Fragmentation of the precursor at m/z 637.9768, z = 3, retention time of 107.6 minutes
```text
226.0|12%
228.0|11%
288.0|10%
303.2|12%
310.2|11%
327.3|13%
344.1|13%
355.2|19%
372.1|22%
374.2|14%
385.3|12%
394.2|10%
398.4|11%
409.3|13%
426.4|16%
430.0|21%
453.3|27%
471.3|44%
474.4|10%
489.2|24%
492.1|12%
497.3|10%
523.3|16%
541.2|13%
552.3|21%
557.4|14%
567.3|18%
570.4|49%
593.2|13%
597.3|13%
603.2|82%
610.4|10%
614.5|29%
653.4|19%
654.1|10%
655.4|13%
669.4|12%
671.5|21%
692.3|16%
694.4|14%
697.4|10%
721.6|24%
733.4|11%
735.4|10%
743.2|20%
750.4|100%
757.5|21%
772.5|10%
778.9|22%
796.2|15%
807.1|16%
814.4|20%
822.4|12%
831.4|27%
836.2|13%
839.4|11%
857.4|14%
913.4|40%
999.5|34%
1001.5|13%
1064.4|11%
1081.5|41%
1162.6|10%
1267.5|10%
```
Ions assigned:
303.2 → y2 +QR
374.2 → y3 +A
489.2 → y4 +D
603.2 → y5 +N
750.4 → y6 +F
913.4 → y7 +Y
1081.5 → y9 +PA
541.2 → y9^2
721.6 → y12^2 +VTC[Carbamidomethyl]
471.3 → b5
570.4 → b6 +V
671.5 → b7 +T
831.4 → b8 +C[Carbamidomethyl]
999.5 → b10 +PA
1162.6 → b11 +Y
655.4 → b12^2 +F
355.2 → b4-NH3
453.3 → b5-H2O
552.3 → b6-H2O
653.4 → b7-H2O
Call: VSNAVVTC[Carbamidomethyl]PAYFNDAQR, confident, 99%
PTMs: carbamidomethylation on C8
Calculated monoisotopic mass: 1910.8945 Da
Share of listed intensity explained: 51%
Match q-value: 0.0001
Order taken from the database: V1-V5, P9-A10, Q16-R17

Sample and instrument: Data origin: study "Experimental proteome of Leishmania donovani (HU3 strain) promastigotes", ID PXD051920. The sample analysed here came from Leishmania donovani. Mid-log promastigotes lysed in SDS/urea buffer; S-Trap trypsin digestion or short-run SDS-PAGE in-gel digestion with trypsin or chymotrypsin; C18 desalting; nanoLC (180 min gradient, C18) on LTQ-Orbitrap Velos Pro, top-20 DDA with dynamic exclusion. Sample conditions: strain: HU3; material: promastigote cells; time: mid-logarithmic growth phase; medium: RPMI with 10% fetal bovine serum and hemin. Digestion protease: trypsin. For these measurements the instrument was LTQ Orbitrap Velos. Expect fragment mass errors of up to 0.5 m/z.